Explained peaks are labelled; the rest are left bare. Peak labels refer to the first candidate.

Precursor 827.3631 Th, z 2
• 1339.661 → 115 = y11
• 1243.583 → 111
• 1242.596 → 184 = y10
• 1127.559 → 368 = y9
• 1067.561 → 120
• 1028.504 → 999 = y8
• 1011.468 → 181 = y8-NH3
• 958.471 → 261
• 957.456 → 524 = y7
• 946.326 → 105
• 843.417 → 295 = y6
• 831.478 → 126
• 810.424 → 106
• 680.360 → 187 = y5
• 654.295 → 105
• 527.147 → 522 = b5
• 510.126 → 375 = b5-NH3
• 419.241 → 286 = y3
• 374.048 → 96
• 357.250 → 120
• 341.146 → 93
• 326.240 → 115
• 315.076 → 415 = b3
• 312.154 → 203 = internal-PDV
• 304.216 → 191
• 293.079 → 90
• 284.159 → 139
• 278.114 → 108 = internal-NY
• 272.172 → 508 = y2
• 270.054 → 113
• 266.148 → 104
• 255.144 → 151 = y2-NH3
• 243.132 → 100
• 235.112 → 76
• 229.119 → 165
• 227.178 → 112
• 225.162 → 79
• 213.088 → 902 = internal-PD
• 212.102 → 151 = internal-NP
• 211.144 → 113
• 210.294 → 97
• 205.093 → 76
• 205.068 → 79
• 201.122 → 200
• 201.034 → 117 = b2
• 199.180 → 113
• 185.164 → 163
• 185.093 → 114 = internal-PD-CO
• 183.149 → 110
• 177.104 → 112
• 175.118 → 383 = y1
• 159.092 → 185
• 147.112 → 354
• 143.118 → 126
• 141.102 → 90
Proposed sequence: C[+39.9949]GNPDVANYNFFPR
Reliability: fair
Other possibilities: none
Measured neutral mass: 1652.712 Da

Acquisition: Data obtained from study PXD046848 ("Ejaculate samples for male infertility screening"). The sample originates from Homo sapiens. Conditions of this sample: material: seminal plasma; clinical group: healthy normozoospermic fertile. Digestion protease: trypsin. Instrument for these spectra: Q Exactive HF.